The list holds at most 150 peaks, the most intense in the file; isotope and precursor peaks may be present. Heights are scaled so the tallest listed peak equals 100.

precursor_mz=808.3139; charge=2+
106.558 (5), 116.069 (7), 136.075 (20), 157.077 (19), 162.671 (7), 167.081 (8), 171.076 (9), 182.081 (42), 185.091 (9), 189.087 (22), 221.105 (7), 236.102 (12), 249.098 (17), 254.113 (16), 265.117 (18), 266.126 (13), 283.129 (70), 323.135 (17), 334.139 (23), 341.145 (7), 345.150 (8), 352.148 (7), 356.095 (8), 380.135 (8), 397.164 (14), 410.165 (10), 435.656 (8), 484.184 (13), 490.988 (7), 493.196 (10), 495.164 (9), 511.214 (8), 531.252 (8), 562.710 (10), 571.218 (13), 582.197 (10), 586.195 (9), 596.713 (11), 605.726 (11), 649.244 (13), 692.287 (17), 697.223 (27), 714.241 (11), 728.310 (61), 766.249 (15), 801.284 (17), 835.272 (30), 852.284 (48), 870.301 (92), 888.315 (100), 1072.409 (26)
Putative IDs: {"QHMDSDSSPSSSSTY": 0.99}
Molecular formula: C63H94N18O30S
Monoisotopic mass: 1614.6104 Da
Error: +1.8 ppm
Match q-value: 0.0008
Protein: Ribonuclease pancreatic (RNASE1, P07998)
Neutral mass: 1614.613 Da
Interpreted peaks: 888.315 b8; 870.301 b8-H2O; 283.129 y2; 728.310 y7; 182.081 y1; 697.223 b6-NH3; 1072.409 b10; 189.087 int(ST); 136.075 imm(Y); 265.117 y2-H2O; 249.098 b2-NH3; 801.284 b7; 397.164 b3; 571.218 b11-H2O^2+; 484.184 b9-H2O^2+; 266.126 b2; 714.241 b6; 493.196 b9^2+; 582.197 b5-NH3; 495.164 b4-NH3; 185.091 int(SP); 171.076 int(ST-H2O); 435.656 b8-H2O^2+; 167.081 int(SP-H2O); 380.135 b3-NH3; 352.148 y3-H2O

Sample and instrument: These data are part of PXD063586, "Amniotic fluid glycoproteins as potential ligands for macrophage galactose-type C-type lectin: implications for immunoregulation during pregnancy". Sample: Homo sapiens. Sample details: material: amniotic fluid. The digesting enzyme was trypsin. The spectra were recorded on Orbitrap Exploris 480.